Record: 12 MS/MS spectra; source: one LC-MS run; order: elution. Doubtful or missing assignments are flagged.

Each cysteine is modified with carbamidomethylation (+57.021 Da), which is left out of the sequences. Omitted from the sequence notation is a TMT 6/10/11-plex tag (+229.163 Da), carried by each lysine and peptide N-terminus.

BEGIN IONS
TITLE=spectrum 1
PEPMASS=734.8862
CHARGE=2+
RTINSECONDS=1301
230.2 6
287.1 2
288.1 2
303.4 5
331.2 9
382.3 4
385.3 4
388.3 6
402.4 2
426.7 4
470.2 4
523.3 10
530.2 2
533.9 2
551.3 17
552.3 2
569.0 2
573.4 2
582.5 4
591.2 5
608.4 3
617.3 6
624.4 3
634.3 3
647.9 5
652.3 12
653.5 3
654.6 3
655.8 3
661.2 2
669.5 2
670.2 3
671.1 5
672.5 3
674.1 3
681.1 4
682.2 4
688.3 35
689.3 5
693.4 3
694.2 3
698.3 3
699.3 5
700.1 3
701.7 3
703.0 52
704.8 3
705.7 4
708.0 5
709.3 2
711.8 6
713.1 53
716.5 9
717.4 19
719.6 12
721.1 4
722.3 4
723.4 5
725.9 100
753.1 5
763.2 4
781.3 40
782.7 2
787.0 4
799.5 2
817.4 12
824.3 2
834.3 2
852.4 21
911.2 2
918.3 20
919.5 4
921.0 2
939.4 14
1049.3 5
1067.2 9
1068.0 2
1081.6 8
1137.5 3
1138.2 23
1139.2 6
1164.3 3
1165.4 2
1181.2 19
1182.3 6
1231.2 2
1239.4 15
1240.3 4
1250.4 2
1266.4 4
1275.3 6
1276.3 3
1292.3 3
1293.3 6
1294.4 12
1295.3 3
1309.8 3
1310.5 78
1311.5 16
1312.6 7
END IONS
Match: TGYTQ[Deamidated]ASQNIR
Confidence in the match: very strong
Fragment matches: y4 at 530.2, y5 at 617.3, y6 at 688.3, y7 at 817.4, y8 at 918.3, y9 at 1081.6, y10 at 1138.2, b1 at 331.2, b2 at 388.3, b3 at 551.3, b4 at 652.3, b5 at 781.3, b6 at 852.4, b7 at 939.4, b10 at 1294.4, b4-H2O at 634.3, b6-H2O at 834.3, a3 at 523.3, p-H2O²⁺ at 725.9, b3 13C at 552.3, y6 13C at 689.3, y8 13C at 919.5, y10 13C at 1139.2, b10 13C at 1295.3

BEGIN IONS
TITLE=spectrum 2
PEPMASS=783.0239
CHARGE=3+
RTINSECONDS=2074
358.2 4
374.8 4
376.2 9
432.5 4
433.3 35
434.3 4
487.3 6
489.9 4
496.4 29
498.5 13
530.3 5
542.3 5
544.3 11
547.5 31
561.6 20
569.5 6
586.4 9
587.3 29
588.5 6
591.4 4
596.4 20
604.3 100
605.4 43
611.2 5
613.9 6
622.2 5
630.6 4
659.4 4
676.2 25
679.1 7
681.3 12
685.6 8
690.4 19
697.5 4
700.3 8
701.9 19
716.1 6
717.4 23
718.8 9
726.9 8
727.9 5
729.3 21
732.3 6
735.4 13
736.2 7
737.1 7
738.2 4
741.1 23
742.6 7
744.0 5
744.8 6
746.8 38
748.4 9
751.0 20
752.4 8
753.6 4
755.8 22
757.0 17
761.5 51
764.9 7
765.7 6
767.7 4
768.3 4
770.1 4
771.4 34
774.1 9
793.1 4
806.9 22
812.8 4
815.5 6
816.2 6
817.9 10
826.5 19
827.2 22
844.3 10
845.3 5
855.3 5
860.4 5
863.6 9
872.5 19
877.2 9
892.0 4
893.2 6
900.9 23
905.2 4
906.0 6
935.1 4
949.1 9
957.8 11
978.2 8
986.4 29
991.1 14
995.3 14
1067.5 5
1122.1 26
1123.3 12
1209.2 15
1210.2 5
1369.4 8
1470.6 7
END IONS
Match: QGEN[Deamidated]GQM[Oxidation]MSCTCLGNGK
Confidence in the match: strong
Other candidates: QGEN[Deamidated]GQMM[Oxidation]SCTCLGNGK (very weak)
The site of the modification is ambiguous.
Fragment matches for the leading candidate: y1 at 376.2, y2 at 433.3, y3 at 547.5, y4 at 604.3, y5 at 717.4, y10²⁺ at 679.1, y11²⁺ at 752.4, y16²⁺ at 995.3, b3 at 544.3, b4 at 659.4, b6 at 844.3, b10 at 1369.4, b10²⁺ at 685.6, b11 at 1470.6, b13²⁺ at 872.5, b14²⁺ at 900.9, y3-NH3 at 530.3, y4-H2O at 586.4, y4-NH3 at 587.3, b6-H2O at 826.5, b9-H2O²⁺ at 596.4, b10-H2O²⁺ at 676.2, b11-H2O²⁺ at 726.9, b12-H2O²⁺ at 806.9, b13-H2O²⁺ at 863.6, b15-H2O²⁺ at 949.1, b8²⁺ or y8-NH3²⁺ at 561.6, b15²⁺ or y15-H2O²⁺ at 957.8, b16²⁺ or y16-H2O²⁺ at 986.4, y2 13C at 434.3, y4-NH3 13C at 588.5, b6 13C at 845.3

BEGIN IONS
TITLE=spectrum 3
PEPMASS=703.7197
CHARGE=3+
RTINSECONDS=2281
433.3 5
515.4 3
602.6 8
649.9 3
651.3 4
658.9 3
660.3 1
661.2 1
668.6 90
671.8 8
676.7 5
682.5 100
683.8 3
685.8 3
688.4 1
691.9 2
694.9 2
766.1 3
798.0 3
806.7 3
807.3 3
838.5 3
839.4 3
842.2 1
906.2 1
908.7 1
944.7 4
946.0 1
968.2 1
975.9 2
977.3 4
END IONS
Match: AVDEM[Oxidation]N[Deamidated]GKELNGK
Confidence in the match: very weak
Other candidates: AVDEM[Oxidation]NGKELN[Deamidated]GK (very weak)
The site of the modification is ambiguous.
Fragment matches for the leading candidate: y2 at 433.3, y7²⁺ at 602.6, y10²⁺ at 798.0, b3 at 515.4

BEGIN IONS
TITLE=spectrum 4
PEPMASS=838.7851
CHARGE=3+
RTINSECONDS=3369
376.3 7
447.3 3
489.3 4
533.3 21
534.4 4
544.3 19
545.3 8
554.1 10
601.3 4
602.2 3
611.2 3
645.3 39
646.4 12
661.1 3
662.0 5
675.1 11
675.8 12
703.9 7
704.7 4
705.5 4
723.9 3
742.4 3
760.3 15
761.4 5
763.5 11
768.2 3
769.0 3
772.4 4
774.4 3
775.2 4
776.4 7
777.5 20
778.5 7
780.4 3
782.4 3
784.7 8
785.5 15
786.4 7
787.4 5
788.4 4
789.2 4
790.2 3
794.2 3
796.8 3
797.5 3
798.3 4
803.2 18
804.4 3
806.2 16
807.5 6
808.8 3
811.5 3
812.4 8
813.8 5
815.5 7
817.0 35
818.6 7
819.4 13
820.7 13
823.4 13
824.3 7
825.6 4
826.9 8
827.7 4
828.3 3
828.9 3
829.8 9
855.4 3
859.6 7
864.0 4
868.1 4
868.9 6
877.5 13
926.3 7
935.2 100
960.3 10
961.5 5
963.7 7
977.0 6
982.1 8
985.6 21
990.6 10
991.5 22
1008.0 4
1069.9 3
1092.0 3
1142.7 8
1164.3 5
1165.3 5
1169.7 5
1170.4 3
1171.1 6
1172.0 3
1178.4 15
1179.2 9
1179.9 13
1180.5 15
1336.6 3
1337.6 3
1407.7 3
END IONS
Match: TSDSKEGGEGFTVDTPAK isolated at M+1
Confidence in the match: very strong
Fragment matches: y1 at 376.3, y2 at 447.3, y3 at 544.3, y4 at 645.3, y5 at 760.3, y7 at 960.3, y12 at 1407.7, y15²⁺ at 991.5, y17²⁺ at 1092.0, b3 at 533.3, b11²⁺ at 777.5, b13²⁺ at 877.5, b14²⁺ at 935.2, b15²⁺ at 985.6, y5-H2O at 742.4, b6²⁺ or y8²⁺ at 554.1, y11²⁺ or b9²⁺ at 675.8, b12-NH3²⁺ or b12-H2O²⁺ at 819.4, b3 13C at 534.4, y3 13C at 545.3, y4 13C at 646.4, y5 13C at 761.4, y7 13C at 961.5

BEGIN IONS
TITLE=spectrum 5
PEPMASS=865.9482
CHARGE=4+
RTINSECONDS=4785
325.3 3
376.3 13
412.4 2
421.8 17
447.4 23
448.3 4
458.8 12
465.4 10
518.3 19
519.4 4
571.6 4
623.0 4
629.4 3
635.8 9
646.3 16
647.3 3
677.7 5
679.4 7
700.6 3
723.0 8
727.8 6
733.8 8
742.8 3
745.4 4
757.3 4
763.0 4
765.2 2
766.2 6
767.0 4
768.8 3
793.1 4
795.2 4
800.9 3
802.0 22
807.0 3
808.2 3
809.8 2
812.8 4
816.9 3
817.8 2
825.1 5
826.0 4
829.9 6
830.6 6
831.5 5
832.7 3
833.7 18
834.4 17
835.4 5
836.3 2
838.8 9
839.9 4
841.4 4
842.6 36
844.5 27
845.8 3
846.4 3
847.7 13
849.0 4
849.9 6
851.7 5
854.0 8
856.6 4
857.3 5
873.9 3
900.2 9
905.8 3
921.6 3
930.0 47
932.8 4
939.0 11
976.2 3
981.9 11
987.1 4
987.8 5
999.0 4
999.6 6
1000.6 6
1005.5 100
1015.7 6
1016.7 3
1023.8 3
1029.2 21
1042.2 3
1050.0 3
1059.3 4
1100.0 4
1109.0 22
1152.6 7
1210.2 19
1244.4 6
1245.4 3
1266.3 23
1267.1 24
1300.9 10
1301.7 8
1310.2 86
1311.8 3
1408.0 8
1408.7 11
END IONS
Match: ARPSQFPEQSSSAQQN[Deamidated]GSVSDISPVQAAK
Confidence in the match: moderate
Other candidates: ARPSQFPEQSSSAQQ[Deamidated]NGSVSDISPVQAAK (very weak); ARPSQFPEQSSSAQ[Deamidated]QNGSVSDISPVQAAK (very weak)
The site of the modification is ambiguous.
Fragment matches for the leading candidate: y1 at 376.3, y2 at 447.4, y3 at 518.3, y4 at 646.3, y5 at 745.4, y6 at 842.6, y6²⁺ at 421.8, y7²⁺ at 465.4, b6²⁺ at 458.8, b9²⁺ at 635.8, b19²⁺ at 1109.0, b20²⁺ at 1152.6, b21²⁺ at 1210.2, b22²⁺ at 1267.1, b23²⁺ at 1310.2, y4-NH3 at 629.4, y14²⁺ or b13²⁺ at 802.0, b15²⁺ or y16²⁺ at 930.0, y2 13C at 448.3, y3 13C at 519.4, y4 13C at 647.3

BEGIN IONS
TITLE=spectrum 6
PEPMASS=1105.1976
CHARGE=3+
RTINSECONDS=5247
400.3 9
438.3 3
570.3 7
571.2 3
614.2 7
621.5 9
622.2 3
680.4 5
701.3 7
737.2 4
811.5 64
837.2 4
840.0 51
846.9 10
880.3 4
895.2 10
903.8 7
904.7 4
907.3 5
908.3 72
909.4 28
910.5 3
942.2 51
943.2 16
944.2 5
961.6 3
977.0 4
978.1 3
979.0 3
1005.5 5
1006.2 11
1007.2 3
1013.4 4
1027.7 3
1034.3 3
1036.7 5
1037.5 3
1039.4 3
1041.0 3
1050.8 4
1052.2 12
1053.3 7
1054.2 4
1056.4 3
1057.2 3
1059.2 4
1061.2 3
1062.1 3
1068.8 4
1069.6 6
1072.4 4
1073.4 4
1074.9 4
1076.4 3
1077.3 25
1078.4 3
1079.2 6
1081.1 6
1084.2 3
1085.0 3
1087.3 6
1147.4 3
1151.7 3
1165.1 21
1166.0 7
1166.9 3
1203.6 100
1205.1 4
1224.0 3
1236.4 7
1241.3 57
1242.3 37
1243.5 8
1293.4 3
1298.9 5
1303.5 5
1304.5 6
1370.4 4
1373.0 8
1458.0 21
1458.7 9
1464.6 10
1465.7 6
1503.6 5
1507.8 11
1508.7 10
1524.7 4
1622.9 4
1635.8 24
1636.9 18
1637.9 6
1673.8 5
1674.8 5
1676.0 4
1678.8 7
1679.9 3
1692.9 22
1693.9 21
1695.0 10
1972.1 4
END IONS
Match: GLP[Oxidation]GPP[Oxidation]GAP[Oxidation]GPQGFQGPPGEP[Oxidation]GEP[Oxidation]GASGPMGPR
Confidence in the match: moderate
Fragment matches: y6 at 614.2, y7 at 701.3, y10 at 942.2, y13 at 1241.3, y13²⁺ at 621.5, y16 at 1524.7, y17²⁺ at 811.5, y18 at 1678.8, y18²⁺ at 840.0, y19²⁺ at 903.8, y21²⁺ at 1006.2, y25²⁺ at 1203.6, y31²⁺ at 1458.0, b2 at 400.3, b4 at 570.3, b7 at 837.2, b8 at 908.3, b12 at 1303.5, b14 at 1507.8, b15 at 1635.8, b16 at 1692.9, b16²⁺ at 846.9, b4 13C at 571.2, b8 13C at 909.4, y10 13C at 943.2, y13 13C at 1242.3, b14 13C at 1508.7, b15 13C at 1636.9, y18 13C at 1679.9, b16 13C at 1693.9

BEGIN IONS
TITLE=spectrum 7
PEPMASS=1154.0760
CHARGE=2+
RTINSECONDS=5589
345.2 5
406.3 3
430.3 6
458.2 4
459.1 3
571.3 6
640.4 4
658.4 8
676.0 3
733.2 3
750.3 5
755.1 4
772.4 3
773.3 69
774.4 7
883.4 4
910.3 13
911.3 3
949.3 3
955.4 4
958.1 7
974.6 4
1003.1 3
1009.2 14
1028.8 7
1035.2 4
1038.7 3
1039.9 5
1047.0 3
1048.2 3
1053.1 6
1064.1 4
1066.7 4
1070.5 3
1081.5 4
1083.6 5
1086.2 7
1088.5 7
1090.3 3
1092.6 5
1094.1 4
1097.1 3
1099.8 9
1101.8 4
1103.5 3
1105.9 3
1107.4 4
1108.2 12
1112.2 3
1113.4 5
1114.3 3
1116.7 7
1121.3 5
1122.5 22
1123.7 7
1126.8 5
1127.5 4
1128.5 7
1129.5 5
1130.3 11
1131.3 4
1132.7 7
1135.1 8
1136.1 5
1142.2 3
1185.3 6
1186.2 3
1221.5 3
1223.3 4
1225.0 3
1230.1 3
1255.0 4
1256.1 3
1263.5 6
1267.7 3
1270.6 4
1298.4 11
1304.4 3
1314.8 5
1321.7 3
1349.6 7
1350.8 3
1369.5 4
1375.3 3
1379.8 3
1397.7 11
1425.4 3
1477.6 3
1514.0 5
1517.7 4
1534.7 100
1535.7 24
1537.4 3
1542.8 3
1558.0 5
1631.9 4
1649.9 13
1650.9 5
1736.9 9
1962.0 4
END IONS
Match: DILSN[Deamidated]GQQVLVCSQEGSSR
Confidence in the match: very strong
Fragment matches: y4 at 406.3, y7 at 750.3, y8 at 910.3, y9 at 1009.2, y10 at 1122.5, y11 at 1221.5, y12 at 1349.6, y13 at 1477.6, y14 at 1534.7, y15 at 1649.9, y16 at 1736.9, b1 at 345.2, b2 at 458.2, b3 at 571.3, b4 at 658.4, b5 at 773.3, b10 at 1298.4, b11 at 1397.7, y7-NH3 at 733.2, y14-NH3 at 1517.7, b4-H2O at 640.4, b11-H2O at 1379.8, a2 at 430.3, b5 13C at 774.4, y8 13C at 911.3, y10 13C at 1123.7, y14 13C at 1535.7, y15 13C at 1650.9

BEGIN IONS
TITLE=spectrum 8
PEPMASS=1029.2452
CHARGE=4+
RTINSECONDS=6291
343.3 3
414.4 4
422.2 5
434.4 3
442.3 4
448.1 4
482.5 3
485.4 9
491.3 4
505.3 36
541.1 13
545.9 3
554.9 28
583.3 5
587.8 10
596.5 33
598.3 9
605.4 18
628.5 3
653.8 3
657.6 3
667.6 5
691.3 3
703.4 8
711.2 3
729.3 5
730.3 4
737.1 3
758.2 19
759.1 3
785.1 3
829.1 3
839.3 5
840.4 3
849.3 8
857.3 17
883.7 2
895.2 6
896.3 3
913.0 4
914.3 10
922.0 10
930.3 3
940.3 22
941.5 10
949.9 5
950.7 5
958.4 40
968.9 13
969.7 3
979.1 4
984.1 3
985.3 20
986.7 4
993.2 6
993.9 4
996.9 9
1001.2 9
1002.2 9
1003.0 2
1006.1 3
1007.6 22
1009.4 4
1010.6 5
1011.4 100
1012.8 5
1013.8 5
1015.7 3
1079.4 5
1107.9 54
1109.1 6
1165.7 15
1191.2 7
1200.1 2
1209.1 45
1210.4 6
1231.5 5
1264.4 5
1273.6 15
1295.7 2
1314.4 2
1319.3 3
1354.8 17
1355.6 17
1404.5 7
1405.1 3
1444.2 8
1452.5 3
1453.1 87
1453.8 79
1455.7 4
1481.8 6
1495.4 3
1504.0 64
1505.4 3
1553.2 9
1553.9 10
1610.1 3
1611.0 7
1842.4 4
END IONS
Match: AIALCHNVTPVYESN[Deamidated]GVTDQAEAEKQYEDSCR
Confidence in the match: strong
Fragment matches: y3 at 422.2, y13²⁺ at 922.0, y17²⁺ at 1107.9, y18²⁺ at 1165.7, y19²⁺ at 1209.1, y20²⁺ at 1273.6, y23²⁺ at 1453.1, y24²⁺ at 1504.0, y25²⁺ at 1553.2, b2 at 414.4, b3 at 485.4, b4 at 598.3, b7²⁺ at 505.3, b8²⁺ at 554.9, b9²⁺ at 605.4, b11²⁺ at 703.4, b12²⁺ at 785.1, b16²⁺ at 979.1, y7-NH3 at 940.3, y23-H2O²⁺ at 1444.2, y24-H2O³⁺ at 996.9, b9-H2O²⁺ at 596.5, b5 or y10²⁺ at 758.2

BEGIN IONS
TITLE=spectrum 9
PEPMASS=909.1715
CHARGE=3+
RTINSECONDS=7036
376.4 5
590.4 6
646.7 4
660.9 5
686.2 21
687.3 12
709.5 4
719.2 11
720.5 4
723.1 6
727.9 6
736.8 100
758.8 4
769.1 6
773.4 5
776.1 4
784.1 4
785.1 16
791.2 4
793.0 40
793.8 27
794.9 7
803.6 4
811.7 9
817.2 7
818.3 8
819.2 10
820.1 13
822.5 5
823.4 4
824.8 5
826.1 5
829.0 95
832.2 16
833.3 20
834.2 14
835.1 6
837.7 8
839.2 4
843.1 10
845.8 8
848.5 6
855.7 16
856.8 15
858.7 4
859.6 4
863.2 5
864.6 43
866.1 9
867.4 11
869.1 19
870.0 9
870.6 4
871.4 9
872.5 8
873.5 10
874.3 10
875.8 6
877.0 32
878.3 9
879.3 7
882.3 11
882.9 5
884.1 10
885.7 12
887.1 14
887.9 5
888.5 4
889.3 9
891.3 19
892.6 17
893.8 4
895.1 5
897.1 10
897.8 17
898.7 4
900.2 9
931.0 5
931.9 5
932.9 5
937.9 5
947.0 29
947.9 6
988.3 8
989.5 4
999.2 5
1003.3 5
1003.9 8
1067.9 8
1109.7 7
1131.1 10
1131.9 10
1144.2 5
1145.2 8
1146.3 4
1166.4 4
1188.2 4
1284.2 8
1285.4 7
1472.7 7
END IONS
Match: TTEKLCESEEAGVIETIK isolated at M+1
Confidence in the match: very strong
Fragment matches: y1 at 376.4, y3 at 590.4, y4 at 719.2, b9²⁺ at 769.1, b10²⁺ at 833.3, b11²⁺ at 869.1, b12²⁺ at 897.8, b13²⁺ at 947.0, b14²⁺ at 1003.9, b15²⁺ at 1067.9, y17-H2O³⁺ at 793.0

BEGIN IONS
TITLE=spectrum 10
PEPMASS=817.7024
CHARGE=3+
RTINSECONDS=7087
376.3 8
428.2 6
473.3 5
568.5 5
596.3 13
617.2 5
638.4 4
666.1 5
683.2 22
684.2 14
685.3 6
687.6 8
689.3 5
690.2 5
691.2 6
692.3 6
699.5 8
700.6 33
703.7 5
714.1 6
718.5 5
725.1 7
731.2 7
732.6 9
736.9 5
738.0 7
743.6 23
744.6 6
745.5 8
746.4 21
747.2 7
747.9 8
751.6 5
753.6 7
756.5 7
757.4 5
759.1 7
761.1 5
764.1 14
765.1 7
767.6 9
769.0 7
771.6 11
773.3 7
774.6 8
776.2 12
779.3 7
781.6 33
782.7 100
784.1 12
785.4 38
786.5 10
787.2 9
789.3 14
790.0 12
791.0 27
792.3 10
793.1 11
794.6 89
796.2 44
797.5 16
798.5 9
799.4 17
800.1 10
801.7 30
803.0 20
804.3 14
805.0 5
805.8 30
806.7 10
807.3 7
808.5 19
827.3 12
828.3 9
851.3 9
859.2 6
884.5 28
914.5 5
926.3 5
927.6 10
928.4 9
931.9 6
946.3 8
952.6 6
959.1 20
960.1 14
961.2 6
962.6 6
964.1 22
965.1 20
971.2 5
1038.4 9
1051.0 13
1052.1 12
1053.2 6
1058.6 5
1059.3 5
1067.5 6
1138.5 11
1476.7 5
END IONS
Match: DGDSCSISPQ[Deamidated]DVYLSNFCR isolated at M+1
Confidence in the match: weak
Other candidates: DGDSCSISPQDVYLSNFCR isolated at M+2 (very weak); DGDSCSISPQDVYLSN[Deamidated]FCR isolated at M+1 (very weak)
Deamidation and a 13C precursor both add about 1 Da.
Fragment matches for the leading candidate: y4 at 596.3, y5 at 683.2, y6 at 796.2, y7 at 959.1, y11²⁺ at 700.6, y12²⁺ at 743.6, y13²⁺ at 800.1, b5 at 764.1, b7 at 964.1, b8 at 1051.0, b12²⁺ at 746.4, b14²⁺ at 884.5, b15²⁺ at 927.6, b18²⁺ at 1138.5, y5-NH3 at 666.1, b7-H2O at 946.3, b11-H2O²⁺ at 687.6, b5 13C at 765.1, y7 13C at 960.1

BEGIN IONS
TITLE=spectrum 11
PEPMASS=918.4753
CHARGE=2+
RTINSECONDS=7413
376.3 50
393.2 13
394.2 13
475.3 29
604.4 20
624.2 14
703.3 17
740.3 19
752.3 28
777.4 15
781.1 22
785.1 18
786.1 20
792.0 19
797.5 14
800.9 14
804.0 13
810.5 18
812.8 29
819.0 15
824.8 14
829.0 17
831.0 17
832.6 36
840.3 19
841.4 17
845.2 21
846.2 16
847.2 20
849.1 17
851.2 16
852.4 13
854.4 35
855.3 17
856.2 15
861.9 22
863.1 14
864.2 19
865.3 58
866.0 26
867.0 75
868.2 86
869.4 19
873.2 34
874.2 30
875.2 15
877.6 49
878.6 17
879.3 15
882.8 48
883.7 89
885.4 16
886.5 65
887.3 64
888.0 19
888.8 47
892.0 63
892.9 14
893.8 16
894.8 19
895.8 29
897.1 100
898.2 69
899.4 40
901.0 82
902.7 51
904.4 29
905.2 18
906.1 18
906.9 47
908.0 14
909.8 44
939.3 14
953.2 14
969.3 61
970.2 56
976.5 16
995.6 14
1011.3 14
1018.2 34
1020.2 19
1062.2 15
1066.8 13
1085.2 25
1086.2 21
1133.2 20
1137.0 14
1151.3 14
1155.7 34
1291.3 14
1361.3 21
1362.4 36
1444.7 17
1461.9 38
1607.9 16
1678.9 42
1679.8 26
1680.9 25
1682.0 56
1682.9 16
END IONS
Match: YCAQDAFFQ[Deamidated]VK
Confidence in the match: moderate
Fragment matches: y1 at 376.3, y2 at 475.3, y6 at 969.3, b1 at 393.2, b3 at 624.2, b4 at 752.3, b5 at 867.0, b7 at 1085.2, b9 at 1361.3, b5-H2O at 849.1, b7 13C at 1086.2

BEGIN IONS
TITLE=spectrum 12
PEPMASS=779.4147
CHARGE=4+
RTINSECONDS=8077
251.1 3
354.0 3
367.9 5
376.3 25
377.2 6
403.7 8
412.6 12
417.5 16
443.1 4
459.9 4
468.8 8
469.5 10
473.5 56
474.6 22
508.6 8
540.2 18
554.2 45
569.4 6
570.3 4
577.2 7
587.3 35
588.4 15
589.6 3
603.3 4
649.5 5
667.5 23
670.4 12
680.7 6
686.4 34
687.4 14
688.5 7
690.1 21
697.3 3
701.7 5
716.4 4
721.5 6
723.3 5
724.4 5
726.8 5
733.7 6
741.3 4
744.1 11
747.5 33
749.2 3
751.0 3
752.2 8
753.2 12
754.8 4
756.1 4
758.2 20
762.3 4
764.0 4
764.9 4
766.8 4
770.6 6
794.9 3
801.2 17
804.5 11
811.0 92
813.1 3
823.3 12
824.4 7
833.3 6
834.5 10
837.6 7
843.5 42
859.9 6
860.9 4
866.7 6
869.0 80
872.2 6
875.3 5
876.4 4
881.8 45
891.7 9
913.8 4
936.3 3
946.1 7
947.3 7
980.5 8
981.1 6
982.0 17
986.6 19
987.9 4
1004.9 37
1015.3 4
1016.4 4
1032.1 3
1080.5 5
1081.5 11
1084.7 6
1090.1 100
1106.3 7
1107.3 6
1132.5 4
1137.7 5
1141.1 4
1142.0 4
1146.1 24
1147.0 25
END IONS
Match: unidentified

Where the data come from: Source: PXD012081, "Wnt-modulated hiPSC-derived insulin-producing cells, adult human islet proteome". The sample was prepared from Homo sapiens. Conditions of this sample: run type: fraction series; material: hiPSC-derived pancreatic endocrine cells and adult pancreatic islets (mixed in TMT pool); extract: basic pH reversed-phase peptide fraction. The protein sample was treated with trypsin for digestion. Instrument and fragmentation method: Orbitrap Fusion, CID. MS2 resolution: low (0.5 m/z tolerance).